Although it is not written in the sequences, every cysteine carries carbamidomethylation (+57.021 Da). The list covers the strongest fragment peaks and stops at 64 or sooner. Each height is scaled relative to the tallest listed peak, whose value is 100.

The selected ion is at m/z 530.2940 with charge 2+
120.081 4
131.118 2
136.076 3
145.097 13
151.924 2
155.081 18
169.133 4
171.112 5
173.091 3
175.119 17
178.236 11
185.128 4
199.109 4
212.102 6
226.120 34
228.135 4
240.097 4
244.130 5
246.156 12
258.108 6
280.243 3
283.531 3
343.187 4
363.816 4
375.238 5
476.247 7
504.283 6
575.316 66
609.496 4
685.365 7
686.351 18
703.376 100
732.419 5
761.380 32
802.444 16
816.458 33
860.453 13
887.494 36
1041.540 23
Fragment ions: 175.119 is y1; 375.238 is y3; 504.283 is y4; 575.316 is y5; 703.376 is y6; 816.458 is y7; 887.494 is y8; 173.091 is b2; 244.130 is b3; 685.365 is y6-H2O; 686.351 is y6-NH3; 343.187 is y6-H2O 2+; 155.081 is b2-H2O; 226.120 is b3-H2O; 145.097 is a2; 185.128 is int. AL
Proposed peptide: ATALQAESLR
Confidence in the match: near certain
Alternative assignments: none in contention
Modifications: none; Formula: C44H78N14O16; Calculated monoisotopic mass: 1058.5720 Da; Error: +1.3 ppm; Share of listed intensity explained: 67%; Precursor neutral mass: 1058.573 Da; Order taken from the database: A1-T2, S8-L9

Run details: Organisms in this study: Spodoptera frugiperda and Trichoplusia ni. Experimental condition: strain: High Five; material: cells; extract: tryptic peptides, high pH reversed-phase prefractionated; method: MaxQuant Andromeda peak list, HCD FTMS. The digestion used trypsin. Where isotope peaks gave a fragment's charge, it was converted to its singly charged m/z.